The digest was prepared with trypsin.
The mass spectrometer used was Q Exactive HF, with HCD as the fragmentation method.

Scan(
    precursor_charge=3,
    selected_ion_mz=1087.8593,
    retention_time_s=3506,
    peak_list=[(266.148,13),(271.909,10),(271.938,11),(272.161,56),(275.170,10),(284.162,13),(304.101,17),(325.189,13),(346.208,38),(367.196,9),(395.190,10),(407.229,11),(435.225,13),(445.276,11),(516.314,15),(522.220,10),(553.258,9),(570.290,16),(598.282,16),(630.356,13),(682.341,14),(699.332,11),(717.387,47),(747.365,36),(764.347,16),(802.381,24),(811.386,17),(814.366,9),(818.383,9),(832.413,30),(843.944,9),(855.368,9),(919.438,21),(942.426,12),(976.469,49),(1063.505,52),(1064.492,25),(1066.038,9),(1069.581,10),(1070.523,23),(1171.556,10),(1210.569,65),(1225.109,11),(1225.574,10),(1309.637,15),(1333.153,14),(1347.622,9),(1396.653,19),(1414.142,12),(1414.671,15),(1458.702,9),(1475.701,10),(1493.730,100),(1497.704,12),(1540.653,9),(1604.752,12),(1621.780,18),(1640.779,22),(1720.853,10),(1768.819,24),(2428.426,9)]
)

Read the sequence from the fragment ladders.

The precursor ion (m/z 1087.8593, charge 3+) has a neutral mass of 3260.556 Da.

The y series goes from the C-terminus, and its starting value is water plus a proton (19.018):
y2 275.170: +256.152 = a gap (could be K + Q, in either order)
y3 346.208: +71.038 = A
y4 445.276: +99.068 = V
y5 516.314: +71.038 = A
y6 630.356: +114.042 = N
y7 717.387: +87.031 = S
y8 832.413: +115.026 = possibly D
y9 919.438: +87.025 = S
y10 976.469: +57.031 = G
y11 1063.505: +87.036 = S
y12 1210.569: +147.064 = F
y13 1309.637: +99.068 = V
y14 1396.653: +87.016 = S
y16 1621.780: +225.127 = a gap (could be P + Q, in either order)
y17 1720.853: +99.073 = V
MH+ exceeds the last y ion by 1540.71, corresponding to an unread stretch

b ladder, read from the N-terminal end, beginning with a proton (1.007):
b 272.161: +271.154 = an unread stretch
b 435.225: +163.064 = Y
b 598.282: +163.057 = Y
b 699.332: +101.050 = T
b 814.366: +115.034 = D
b 1640.779: +826.413 = an unread stretch
b 1768.819: +128.040 = Q

Joining the ladders at b 814.366 and y 1720.853: 727.35 = an unread stretch
Joining the ladders at b 1768.819 and y 1396.653: 97.10 = P

Result: [gap 271.154]YYTD[gap 727.35]VQPSVFSGS[gap 115.026]SNAVA[gap 256.152], incomplete where a mass is shown.

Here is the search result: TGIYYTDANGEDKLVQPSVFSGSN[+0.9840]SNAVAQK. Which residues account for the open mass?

- TGI: calculated 271.153, observed 271.154
- ANGEDKL: calculated 727.350, observed 727.35
- N[+0.9840]: calculated 115.027, observed 115.026
- QK: calculated 256.154, observed 256.152
Peptide mass: 3260.547 Da (calculated).

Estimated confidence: 0.99
Fragment assignments: 275.17 -> y(2), 346.21 -> y(3), 445.28 -> y(4), 516.31 -> y(5), 630.36 -> y(6), 717.39 -> y(7), 832.41 -> y(8), 919.44 -> y(9), 976.47 -> y(10), 1063.51 -> y(11), 1210.57 -> y(12), 1309.64 -> y(13), 1396.65 -> y(14), 1493.73 -> y(15), 747.37 -> y(15)^2+, 1621.78 -> y(16), 811.39 -> y(16)^2+, 1720.85 -> y(17), 272.16 -> b(3), 435.23 -> b(4), 598.28 -> b(5), 699.33 -> b(6), 814.37 -> b(7), 1640.78 -> b(15), 1768.82 -> b(16), 1475.70 -> y(15)-18, 1604.75 -> y(16)-17, 802.38 -> y(16)-18^2+, 407.23 -> a(4), 570.29 -> a(5), 266.15 -> internal PSV-18, 284.16 -> internal PSV, 325.19 -> internal VQP